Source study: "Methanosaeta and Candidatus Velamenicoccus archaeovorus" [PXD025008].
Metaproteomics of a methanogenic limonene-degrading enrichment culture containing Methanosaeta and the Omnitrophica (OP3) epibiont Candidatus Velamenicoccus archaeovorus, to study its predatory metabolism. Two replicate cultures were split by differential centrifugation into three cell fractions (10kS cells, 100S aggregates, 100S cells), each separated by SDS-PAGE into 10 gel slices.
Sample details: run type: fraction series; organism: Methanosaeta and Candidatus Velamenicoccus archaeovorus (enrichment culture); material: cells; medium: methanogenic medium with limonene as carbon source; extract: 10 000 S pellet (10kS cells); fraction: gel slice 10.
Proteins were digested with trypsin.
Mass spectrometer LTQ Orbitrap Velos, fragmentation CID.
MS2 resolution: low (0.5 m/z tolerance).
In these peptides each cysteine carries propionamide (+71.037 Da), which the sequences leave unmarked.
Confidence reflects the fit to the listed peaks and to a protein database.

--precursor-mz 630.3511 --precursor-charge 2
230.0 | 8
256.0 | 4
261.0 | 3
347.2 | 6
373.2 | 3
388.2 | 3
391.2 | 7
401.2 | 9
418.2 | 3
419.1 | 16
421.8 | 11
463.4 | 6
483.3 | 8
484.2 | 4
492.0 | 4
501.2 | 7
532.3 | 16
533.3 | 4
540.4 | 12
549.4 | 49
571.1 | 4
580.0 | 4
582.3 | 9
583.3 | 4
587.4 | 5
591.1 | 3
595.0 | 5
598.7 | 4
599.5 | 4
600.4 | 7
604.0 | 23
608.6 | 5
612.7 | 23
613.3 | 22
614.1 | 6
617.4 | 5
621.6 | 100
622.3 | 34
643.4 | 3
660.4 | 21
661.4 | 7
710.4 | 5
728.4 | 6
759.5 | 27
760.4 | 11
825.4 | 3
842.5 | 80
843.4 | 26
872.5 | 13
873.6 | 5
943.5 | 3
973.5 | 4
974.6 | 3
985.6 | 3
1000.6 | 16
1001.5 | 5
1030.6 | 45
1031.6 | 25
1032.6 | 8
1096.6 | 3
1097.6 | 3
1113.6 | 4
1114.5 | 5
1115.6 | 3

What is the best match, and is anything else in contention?
#1 TQGTLVQGQTVK	confident

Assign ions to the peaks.
347.2 y3, 532.3 y5, 660.4 y6, 759.5 y7, 872.5 y8, 973.5 y9, 1030.6 y10, 580.0 y11(2+), 230.0 b2, 388.2 b4, 501.2 b5, 600.4 b6, 728.4 b7, 1113.6 b11, 643.4 y6-17, 483.3 b5-18, 582.3 b6-18, 710.4 b7-18, 1096.6 b11-17, 621.6 p-18(2+), 533.3 y5 M+1, 661.4 y6 M+1, 760.4 y7 M+1, 873.6 y8 M+1, 974.6 y9 M+1, 1031.6 y10 M+1

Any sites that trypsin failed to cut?
Missed cleavages: none.

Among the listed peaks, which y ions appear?
y3, y5, y6, y7, y8, y9, y10 and y11.

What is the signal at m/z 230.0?
At m/z 230.0: b2, corresponding to the first 2 residues (TQ), charge 1+.

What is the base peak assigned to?
Identity of m/z 621.6: p-18(2+) - the whole peptide after loss of water.